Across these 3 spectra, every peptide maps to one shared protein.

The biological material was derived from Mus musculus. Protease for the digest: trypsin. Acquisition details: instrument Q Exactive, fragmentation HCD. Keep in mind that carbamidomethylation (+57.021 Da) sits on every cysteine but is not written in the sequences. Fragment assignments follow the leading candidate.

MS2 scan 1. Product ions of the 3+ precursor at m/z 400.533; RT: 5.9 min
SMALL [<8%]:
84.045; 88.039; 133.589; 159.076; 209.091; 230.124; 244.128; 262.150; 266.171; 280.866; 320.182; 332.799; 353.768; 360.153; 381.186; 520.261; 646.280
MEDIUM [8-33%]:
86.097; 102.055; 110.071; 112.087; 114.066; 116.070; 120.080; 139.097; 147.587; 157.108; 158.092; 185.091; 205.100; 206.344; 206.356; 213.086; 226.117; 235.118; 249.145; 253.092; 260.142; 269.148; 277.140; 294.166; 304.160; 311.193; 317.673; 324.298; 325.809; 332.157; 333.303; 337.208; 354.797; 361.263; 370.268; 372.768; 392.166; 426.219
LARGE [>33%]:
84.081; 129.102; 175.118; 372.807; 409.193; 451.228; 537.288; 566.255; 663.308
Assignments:
ion	m/z
y4	566.255
y5	663.308
y3	451.228
b3	409.193
immonium K-NH3	84.081
y1	175.118
b4	537.288
y5^2+	332.157
immonium R-NH3	112.087
immonium H	110.071
b2	294.166
b4-H2O^2+	260.142
int PD	213.086
y3^2+	226.117
b2-NH3	277.140
b3^2+	205.100
immonium F	120.080
int HD	253.092
y1-NH3	158.092
b4^2+	269.148
int PD-CO	185.091
b2^2+	147.587
y1-H2O	157.108
y2	304.160
b3-NH3	392.166
b5^2+	317.673
immonium E	102.055
b4-NH3	520.261
a2	266.171
immonium E-H2O	84.045
int HDK	381.186
y5-NH3	646.280
immonium D	88.039
int DK	244.128
int PDF	360.153
Potential peptides:
1. RHDKPDFER 99%

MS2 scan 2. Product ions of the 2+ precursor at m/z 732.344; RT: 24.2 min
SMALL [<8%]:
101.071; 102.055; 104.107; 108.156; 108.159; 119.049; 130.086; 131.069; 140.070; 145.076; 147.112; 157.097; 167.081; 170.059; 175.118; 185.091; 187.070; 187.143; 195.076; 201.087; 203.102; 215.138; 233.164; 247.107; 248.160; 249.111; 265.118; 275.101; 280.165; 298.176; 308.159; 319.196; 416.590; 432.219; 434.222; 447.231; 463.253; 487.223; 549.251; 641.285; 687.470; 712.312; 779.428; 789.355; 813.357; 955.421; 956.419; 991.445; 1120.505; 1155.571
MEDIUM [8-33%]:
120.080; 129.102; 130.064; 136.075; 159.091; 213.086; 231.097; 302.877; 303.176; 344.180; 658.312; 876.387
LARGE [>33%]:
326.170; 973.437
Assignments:
ion	m/z
y8	973.437
b3-H2O	326.170
b2-H2O	213.086
immonium F	120.080
y5	658.312
b2	231.097
b3	344.180
y7	876.387
y2	303.176
y1	175.118
y9	1120.505
y6	789.355
int PS	185.091
y5-NH3	641.285
int TL	215.138
y8^2+	487.223
y8-NH3	956.419
int PS-H2O	167.081
a1	102.055
y3	432.219
immonium Q	101.071
int TL-CO	187.143
a2	203.102
y8-H2O	955.421
int PS-CO	157.097
Potential peptides:
1. ETLFPSMPEEQR 99%

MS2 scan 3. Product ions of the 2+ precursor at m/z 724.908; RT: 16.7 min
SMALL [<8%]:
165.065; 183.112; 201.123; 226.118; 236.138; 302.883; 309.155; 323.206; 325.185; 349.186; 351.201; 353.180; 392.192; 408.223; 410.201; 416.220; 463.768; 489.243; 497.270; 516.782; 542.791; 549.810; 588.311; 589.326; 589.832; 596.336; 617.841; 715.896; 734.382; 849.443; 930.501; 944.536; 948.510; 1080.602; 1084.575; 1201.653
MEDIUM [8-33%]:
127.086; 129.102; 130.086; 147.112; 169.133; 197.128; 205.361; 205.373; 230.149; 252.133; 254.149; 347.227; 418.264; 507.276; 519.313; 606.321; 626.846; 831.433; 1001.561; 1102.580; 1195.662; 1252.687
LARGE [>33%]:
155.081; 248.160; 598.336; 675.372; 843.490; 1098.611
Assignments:
ion	m/z
y12^2+	598.336
y11	1098.611
y2	248.160
y8	843.490
int PG	155.081
y14^2+	675.372
y13	1252.687
a2	169.133
int PG-CO	127.086
y1-H2O	129.102
y1	147.112
b2	197.128
b9	831.433
y3	347.227
b12	1102.580
int PGP	252.133
y1-NH3	130.086
y10	1001.561
y13^2+	626.846
b3	254.149
b7	606.321
y5	519.313
y4	418.264
y2-H2O	230.149
y12	1195.662
int PQVTAV	596.336
y11^2+	549.810
b4	351.201
y12-H2O^2+ 13C	589.832
b10	930.501
y12-H2O^2+	589.326
y11-H2O	1080.602
a4	323.206
int PQV	325.185
int VT-H2O	183.112
b7-H2O	588.311
y9	944.536
b13	1201.653
int GPPG	309.155
int PPGT	353.180
int PGPP	349.186
int VT	201.123
int PQVTA	497.270
y9-H2O^2+	463.768
int PQ	226.118
b12-H2O	1084.575
b3-H2O	236.138
prec-H2O^2+	715.896
y13-H2O^2+	617.841
Potential peptides:
1. VPGPPGTPQVTAVTK 99%

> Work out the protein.
Titin (Ttn, A2ASS6).